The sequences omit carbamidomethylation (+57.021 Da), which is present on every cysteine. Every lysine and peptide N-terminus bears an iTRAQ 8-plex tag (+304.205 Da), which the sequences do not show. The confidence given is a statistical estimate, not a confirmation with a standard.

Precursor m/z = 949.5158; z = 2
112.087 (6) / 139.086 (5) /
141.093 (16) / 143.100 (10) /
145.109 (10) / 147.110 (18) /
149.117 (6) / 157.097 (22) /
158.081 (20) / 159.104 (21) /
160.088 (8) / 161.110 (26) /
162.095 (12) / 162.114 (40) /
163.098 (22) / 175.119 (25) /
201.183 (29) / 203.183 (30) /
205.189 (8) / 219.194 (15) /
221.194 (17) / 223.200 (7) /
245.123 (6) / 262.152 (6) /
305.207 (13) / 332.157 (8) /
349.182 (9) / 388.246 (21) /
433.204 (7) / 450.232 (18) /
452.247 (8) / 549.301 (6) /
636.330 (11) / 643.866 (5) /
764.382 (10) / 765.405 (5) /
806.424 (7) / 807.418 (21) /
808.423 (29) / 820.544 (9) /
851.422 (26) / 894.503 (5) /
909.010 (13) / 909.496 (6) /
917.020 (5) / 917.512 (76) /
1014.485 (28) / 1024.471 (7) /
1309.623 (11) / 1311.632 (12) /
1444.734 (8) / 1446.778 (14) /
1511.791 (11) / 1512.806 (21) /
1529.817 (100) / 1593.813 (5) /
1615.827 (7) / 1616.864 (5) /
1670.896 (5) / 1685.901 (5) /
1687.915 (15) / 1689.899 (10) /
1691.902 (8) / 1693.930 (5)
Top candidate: M[Oxidation]KYSQSVTSSR
Chance of being right: 99%
Runners-up: none
Monoisotopic mass: 1897.0189 Da | Backbone bonds with an ion: 10 of 10 | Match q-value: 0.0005 | Protein match: KOW domain-containing protein (PTTT1_LOCUS48903, A0A8J9TMB3) | Protein positions: 1-11 | Observed mass: 1897.017 Da
Peak labels: 112.087 (Imm-R-NH3); 175.119 (y1); 245.123 (y2-NH3); 262.152 (y2); 332.157 (y3-NH3); 349.182 (y3); 433.204 (y4-NH3); 450.232 (y4); 452.247 (b1); 549.301 (y5); 636.330 (y6); 764.382 (y7); 851.422 (y8); 917.512 (precursor-CH4SO^2+); 1014.485 (y9); 1446.778 (y10)

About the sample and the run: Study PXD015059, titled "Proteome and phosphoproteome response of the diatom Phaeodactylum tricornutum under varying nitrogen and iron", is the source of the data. The biological source of the sample is Phaeodactylum tricornutum. Protein cleavage by trypsin. The peptides were measured on LTQ Orbitrap Velos.